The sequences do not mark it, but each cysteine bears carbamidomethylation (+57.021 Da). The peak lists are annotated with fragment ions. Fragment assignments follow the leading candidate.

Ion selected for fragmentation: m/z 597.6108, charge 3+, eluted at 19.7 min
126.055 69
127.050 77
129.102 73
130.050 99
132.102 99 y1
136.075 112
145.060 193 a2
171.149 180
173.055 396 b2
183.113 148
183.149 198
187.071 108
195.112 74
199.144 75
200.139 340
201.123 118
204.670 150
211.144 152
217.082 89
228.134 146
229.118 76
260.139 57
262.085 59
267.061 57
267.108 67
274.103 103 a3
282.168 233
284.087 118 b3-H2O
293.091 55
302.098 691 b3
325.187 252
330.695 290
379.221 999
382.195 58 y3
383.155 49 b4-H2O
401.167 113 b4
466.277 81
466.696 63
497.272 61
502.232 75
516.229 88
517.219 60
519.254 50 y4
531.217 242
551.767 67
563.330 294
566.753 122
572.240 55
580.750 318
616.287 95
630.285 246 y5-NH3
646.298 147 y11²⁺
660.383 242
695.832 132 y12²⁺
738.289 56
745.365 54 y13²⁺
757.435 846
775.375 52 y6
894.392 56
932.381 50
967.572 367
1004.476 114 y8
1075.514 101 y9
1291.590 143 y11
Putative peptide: DGEVVSEATQQQHEVL with a sodium ion in place of a proton (+21.982 Da) (unlocalised)
Conf.: fairly high
Close rivals: none found
Source protein: Desmin (Des, P31001) | Residues: 454-469 | Species: Mus musculus

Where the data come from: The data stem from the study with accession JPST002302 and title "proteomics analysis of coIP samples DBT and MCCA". The sample was sourced from Mus musculus. Conditions of this sample: genotype: wild type; treatment: IgG control pull-down. Digestion was done with trypsin. Fragmentation: HCD; instrument: Q Exactive.